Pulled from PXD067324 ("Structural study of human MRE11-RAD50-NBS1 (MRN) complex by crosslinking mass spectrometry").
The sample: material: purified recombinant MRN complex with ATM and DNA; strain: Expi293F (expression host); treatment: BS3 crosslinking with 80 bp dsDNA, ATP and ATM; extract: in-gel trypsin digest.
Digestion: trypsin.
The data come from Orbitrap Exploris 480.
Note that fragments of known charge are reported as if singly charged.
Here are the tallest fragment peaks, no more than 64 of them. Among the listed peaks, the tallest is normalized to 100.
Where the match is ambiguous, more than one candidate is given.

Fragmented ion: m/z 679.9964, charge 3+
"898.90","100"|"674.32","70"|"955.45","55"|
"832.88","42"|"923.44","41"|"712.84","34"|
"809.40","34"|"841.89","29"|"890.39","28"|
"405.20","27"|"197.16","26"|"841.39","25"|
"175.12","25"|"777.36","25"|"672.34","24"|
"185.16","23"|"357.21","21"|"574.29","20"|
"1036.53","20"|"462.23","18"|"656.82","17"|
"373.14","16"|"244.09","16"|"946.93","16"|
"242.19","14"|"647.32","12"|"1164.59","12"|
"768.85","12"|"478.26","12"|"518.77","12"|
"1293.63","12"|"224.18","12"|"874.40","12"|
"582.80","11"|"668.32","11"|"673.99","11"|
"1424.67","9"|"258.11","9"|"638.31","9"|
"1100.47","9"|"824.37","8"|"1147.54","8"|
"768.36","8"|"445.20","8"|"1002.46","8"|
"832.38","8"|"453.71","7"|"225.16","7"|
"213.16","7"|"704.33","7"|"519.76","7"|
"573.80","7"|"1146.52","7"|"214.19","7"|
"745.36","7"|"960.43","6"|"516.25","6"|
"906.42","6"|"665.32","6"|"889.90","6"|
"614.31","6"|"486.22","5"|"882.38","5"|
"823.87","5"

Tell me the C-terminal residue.
Arginine (R)

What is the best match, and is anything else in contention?
- KLDQEMEQLNHH(+57.02)TTTR 90%

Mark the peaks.
y1 (175.12) | y4 (478.26) | y5 (672.34) | y6 (809.40) | y6^2 (405.20) | y7 (923.44) | y7^2 (462.23) | y8 (1036.53) | y8^2 (518.77) | y9 (1164.59) | y9^2 (582.80) | y10 (1293.63) | y10^2 (647.32) | y11 (1424.67) | y11^2 (712.84) | y12^2 (777.36) | y13^2 (841.39) | y14^2 (898.90) | y15^2 (955.45) | b2 (242.19) | b3 (357.21) | b5 (614.31) | b6 (745.36) | b7 (874.40) | b8 (1002.46) | y7-17 (906.42) | y7-17^2 (453.71) | y9-18^2 (573.80) | y9-17^2 (574.29) | y10-18^2 (638.31) | y11-17^2 (704.33) | y12-18^2 (768.36) | y13-18^2 (832.38) | y13-17^2 (832.88) | y14-18^2 (889.90) | y14-17^2 (890.39) | y15-17^2 (946.93) | b2-18 (224.18) | b2-17 (225.16) | a2 (214.19) | precursor-18^3 (673.99) | precursor-17^3 (674.32) | internal DQ (244.09) | internal QE (258.11) | internal DQE (373.14) | internal LDQE (486.22) | y12-18^2 iso1 (768.85) | y13^2 iso1 (841.89)

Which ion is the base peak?
The ion y14^2 accounts for m/z 898.90: the last 14 residues (DQEMEQLNHHTTTR), charge 2+.

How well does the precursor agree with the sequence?
Since the calculated m/z is 679.9972, the error works out to -1.2 ppm.

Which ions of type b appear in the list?
b2, b3, b5, b6, b7 and b8.

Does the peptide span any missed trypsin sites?
1, namely after K1.